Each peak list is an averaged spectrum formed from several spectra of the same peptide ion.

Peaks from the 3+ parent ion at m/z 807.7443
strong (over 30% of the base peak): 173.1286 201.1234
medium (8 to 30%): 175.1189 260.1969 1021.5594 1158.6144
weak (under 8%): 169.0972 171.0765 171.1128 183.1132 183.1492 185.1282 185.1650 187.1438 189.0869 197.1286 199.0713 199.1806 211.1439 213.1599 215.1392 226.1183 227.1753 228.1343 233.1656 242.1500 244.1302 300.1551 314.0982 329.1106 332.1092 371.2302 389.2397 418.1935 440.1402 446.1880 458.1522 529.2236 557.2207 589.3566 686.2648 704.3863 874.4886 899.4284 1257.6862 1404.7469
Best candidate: SIESDSGVELFVHFGIDTVELK
Confidence: 90%
Could also be: none found
Mods: none
Molecular formula: C109H169N25O37
Explained intensity: 72%
Backbone bonds with an ion: 10 of 21
Order taken from the database: S1-I2, E3-L10, G15-I16, T18-V19, L21-K22
Peak identities:
y2	260.1969
y3	389.2397
y5	589.3566
y6	704.3863
y8	874.4886
y9	1021.5594
y10	1158.6144
y11	1257.6862
y12	1404.7469
b2	201.1234
y3-H2O	371.2302
b2-H2O	183.1132
a2	173.1286
internal GI	171.1128
internal SGV-H2O	226.1183
internal SGV	244.1302
internal ESD-H2O	314.0982
internal ESD	332.1092

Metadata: The sample was obtained from Escherichia coli. Dissociation method: HCD.